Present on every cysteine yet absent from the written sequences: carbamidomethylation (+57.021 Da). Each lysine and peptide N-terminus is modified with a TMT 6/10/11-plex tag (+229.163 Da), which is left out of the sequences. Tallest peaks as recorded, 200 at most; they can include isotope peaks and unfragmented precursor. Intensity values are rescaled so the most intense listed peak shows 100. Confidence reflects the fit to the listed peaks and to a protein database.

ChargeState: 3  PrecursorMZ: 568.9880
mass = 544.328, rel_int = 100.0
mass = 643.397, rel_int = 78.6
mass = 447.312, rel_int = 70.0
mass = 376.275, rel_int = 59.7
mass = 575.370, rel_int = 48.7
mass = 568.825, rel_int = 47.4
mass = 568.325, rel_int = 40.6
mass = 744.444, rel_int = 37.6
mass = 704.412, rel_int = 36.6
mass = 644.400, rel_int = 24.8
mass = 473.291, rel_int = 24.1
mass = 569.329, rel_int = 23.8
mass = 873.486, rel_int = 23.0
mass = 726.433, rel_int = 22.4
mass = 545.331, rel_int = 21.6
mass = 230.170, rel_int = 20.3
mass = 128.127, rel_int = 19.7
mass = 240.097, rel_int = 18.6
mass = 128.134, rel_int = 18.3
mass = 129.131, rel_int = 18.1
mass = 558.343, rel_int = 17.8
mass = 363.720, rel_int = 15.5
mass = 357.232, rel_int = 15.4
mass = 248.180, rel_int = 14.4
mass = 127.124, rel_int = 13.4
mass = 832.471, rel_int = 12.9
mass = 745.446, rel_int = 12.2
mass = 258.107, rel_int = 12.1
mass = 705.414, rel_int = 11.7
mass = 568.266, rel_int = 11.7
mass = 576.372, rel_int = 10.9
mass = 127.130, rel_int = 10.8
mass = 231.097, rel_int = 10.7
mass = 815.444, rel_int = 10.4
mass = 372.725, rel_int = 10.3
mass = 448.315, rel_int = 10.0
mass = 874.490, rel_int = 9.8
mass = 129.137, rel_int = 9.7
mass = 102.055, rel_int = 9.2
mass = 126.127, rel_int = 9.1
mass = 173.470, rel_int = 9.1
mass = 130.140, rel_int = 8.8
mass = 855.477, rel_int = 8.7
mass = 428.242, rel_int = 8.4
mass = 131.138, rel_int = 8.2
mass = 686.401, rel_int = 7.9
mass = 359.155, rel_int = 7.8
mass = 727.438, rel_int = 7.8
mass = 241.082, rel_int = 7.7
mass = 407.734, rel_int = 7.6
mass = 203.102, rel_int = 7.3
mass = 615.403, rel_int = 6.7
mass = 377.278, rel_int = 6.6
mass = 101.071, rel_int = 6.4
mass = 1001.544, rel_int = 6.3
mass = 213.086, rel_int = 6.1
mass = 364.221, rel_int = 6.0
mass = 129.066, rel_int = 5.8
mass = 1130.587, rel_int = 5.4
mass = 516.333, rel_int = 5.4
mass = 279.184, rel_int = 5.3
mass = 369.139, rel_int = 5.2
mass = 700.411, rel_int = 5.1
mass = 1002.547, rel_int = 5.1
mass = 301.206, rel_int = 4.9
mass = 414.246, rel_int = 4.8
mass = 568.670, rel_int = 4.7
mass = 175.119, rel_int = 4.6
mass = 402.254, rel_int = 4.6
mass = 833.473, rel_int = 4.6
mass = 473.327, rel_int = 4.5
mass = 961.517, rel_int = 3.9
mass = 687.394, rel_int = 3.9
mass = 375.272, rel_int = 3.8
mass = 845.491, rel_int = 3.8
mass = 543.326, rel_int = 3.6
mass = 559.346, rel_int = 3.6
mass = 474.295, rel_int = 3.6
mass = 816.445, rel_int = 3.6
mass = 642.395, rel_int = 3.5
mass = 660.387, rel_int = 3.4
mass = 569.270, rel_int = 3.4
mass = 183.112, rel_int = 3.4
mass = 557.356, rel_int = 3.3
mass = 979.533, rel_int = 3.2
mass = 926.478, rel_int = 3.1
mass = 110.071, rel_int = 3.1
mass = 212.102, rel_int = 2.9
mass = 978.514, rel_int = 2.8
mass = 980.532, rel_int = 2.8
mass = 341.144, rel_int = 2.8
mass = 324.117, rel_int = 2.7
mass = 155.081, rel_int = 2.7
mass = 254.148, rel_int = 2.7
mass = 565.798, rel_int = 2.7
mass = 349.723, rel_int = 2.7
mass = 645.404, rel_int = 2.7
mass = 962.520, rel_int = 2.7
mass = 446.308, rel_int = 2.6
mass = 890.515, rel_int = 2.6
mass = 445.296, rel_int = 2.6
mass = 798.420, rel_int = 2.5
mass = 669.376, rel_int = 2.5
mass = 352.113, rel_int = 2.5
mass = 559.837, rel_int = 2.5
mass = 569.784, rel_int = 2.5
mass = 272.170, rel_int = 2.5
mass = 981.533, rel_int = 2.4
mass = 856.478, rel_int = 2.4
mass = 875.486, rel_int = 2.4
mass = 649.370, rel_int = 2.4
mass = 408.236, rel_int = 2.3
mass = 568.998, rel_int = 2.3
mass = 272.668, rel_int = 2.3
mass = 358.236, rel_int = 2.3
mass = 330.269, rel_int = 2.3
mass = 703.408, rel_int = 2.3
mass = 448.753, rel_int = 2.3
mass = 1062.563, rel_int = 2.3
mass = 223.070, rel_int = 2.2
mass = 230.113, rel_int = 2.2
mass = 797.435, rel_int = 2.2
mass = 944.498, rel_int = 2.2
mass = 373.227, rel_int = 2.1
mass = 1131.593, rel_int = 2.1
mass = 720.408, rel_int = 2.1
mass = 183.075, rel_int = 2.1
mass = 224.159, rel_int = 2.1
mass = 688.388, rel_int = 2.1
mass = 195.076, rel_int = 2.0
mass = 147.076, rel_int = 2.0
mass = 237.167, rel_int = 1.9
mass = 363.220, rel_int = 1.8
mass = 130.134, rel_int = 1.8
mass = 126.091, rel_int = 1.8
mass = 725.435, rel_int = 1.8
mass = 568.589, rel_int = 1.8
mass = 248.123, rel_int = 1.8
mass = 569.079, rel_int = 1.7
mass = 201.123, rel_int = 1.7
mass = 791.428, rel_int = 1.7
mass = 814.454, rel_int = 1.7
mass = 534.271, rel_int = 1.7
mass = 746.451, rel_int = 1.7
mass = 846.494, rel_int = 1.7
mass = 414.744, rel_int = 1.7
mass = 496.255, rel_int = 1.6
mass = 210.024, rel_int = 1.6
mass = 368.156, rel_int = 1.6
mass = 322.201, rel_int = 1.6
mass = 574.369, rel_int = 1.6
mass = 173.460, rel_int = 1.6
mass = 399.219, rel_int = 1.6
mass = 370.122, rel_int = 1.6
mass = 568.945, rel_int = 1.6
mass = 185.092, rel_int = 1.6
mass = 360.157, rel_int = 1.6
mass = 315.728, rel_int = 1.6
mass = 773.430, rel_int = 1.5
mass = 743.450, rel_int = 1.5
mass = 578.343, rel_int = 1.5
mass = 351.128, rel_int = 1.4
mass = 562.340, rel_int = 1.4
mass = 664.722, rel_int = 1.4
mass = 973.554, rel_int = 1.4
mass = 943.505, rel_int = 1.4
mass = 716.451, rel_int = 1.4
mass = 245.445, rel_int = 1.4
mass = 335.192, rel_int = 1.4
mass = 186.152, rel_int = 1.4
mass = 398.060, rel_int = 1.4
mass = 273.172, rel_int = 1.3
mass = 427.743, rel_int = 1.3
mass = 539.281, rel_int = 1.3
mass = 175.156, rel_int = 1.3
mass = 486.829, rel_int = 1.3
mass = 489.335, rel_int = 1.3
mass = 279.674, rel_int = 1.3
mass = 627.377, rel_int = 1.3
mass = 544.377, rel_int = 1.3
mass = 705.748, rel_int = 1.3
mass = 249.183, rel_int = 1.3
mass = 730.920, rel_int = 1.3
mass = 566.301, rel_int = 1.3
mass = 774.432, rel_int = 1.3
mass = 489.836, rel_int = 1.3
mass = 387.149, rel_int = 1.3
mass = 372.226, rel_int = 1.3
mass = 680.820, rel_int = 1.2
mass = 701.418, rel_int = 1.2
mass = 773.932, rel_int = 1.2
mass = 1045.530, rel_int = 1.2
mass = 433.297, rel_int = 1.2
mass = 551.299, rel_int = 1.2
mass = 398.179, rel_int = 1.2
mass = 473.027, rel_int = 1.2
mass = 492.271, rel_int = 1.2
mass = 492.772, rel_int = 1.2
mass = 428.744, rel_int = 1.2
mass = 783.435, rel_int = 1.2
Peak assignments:
ion	m/z
y1 +K	376.275
y2 +A	447.312
y2++	224.159
y3 +Q	575.370
y4 +E	704.412
y5 +Q	832.471
y6 +E	961.517
y7 +T	1062.563
b1 +A	301.206
b2 +T	402.254
b3 +A	473.291
b4 +A	544.328
b5 +V	643.397
b6 +T	744.444
b7 +E	873.486
b8 +Q	1001.544
b9 +E	1130.587
y3-H2O	557.356
y3-NH3	558.343
y3-NH3++	279.674
y4-H2O	686.401
y5-H2O	814.454
y5-NH3	815.444
y5-H2O++	407.734
y6-H2O	943.505
y7-NH3	1045.530
b6-H2O	726.433
b7-H2O	855.477
a3	445.296
a4	516.333
a5	615.403
a6	716.451
a7	845.491
a8	973.554
int. VT-H2O	183.112
int. VT	201.123
int. TE-CO	203.102
int. TE-H2O	213.086
int. EQ-CO	230.113
int. TE	231.097
int. EQ-H2O	240.097
int. EQ	258.107
int. TEQ-H2O	341.144
int. TEQ	359.155
int. EQE-H2O	369.139
int. EQE	387.149
imm Q	101.071
imm E	102.055
whole tag	230.170
reporter	126.127
reporter	127.124
reporter	127.130
reporter	128.127
reporter	128.134
reporter	129.131
reporter	129.137
reporter	130.134
reporter	130.140
reporter	131.138
int. TEQ isotope	360.157
y1 isotope	377.278
y5-H2O++ isotope	408.236
y2 isotope	448.315
b3 isotope	474.295
b4 isotope	545.331
y3-NH3 isotope	559.346
y3 isotope	576.372
b5 isotope	644.400
b5 2nd isotope	645.404
y4 isotope	705.414
b6-H2O isotope	727.438
b6 isotope	745.446
b6 2nd isotope	746.451
y5-NH3 isotope	816.445
y5 isotope	833.473
a7 isotope	846.494
b7-H2O isotope	856.478
b7 isotope	874.490
b7 2nd isotope	875.486
y6 isotope	962.520
b8 isotope	1002.547
b9 isotope	1131.593
Possible identities:
1. ATAAVTEQEQAK (99%)
PTMs: only the fixed ones; Elemental formula: C67[13C]8H127N17[15N]2O25; Intensity explained: 70%; Backbone bonds with an ion: 11 of 11; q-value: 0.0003; Protein match: Structural maintenance of chromosomes protein (CTHT_0033000, G0S5H7); Position in protein: 410-421; Observed mass: 1703.942 Da

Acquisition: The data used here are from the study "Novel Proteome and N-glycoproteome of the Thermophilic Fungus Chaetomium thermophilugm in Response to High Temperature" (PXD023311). The sample material stems from Thermochaetoides thermophila. The sample: strain: CGMCC 3.17990; material: mycelium; medium: CCM medium; time: 3 days growth; temperature: 30, 50 and 55 °C mixed in one TMT set; fraction: 7. The protease used was trypsin. Precursors were fragmented using HCD; instrument: Q Exactive Plus.